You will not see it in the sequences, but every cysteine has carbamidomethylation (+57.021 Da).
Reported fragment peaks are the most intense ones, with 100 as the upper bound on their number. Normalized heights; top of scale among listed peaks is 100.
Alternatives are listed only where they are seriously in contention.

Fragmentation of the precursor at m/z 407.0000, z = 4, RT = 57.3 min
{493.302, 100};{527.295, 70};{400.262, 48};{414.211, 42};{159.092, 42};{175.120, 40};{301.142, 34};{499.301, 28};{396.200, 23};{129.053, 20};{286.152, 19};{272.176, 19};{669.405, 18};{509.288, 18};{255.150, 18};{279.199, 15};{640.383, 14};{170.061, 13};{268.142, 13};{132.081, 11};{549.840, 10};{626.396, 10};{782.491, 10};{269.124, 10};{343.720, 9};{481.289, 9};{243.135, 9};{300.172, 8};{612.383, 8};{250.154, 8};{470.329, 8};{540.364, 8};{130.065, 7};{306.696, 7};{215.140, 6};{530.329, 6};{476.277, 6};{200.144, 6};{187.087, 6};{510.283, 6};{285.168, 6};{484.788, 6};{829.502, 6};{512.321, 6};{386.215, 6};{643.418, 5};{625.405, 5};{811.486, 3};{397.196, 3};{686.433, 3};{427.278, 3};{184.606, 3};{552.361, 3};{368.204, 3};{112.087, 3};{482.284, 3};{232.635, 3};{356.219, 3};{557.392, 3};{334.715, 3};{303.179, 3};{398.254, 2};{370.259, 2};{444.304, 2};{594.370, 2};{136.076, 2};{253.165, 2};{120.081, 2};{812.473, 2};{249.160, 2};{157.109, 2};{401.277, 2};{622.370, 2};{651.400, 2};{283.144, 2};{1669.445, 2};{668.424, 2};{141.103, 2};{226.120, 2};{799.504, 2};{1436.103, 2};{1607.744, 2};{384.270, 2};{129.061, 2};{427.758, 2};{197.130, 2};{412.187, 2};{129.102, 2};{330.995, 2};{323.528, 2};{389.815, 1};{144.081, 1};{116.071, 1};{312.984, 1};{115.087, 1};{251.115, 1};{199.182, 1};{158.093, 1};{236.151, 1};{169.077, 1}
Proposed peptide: ERQLLWLELLRR
Conf.: good
Elemental formula: C74H125N23O18 | Error: +8.4 ppm | Protein match: Proline dehydrogenase 1, mitochondrial (PRODH, O43272) | Residues: 578-589 | Organism: Homo sapiens | Observed mass: 1623.971 Da
Identified fragments:
112.09 → imm. R-NH3
157.11 → y1-H2O
158.09 → y1-NH3
159.09 → imm. W
175.12 → y1
215.14 → int. LE-CO
243.14 → int. LE
268.14 → b2-H2O
269.12 → b2-NH3
272.18 → int. LW-CO
279.20 → y4++
285.17 → int. RQ
286.15 → b2
300.17 → int. LW
334.72 → y5-H2O++
343.72 → y5++
356.22 → int. LEL
386.22 → a3
396.20 → b3-H2O
398.25 → int. RQL
400.26 → y6++
414.21 → b3
427.28 → y3-NH3
444.30 → y3
484.79 → y7-NH3++
493.30 → y7++
499.30 → a4
509.29 → b4-H2O
512.32 → int. ELLR
527.30 → b4
540.36 → y4-NH3
549.84 → y8++
557.39 → y4
612.38 → a5
622.37 → b5-H2O
640.38 → b5
668.42 → y5-H2O
669.41 → y5-NH3
686.43 → y5
782.49 → y6-NH3

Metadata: Sample organism: Homo sapiens. For digestion, trypsin was used. The fragments were produced by HCD.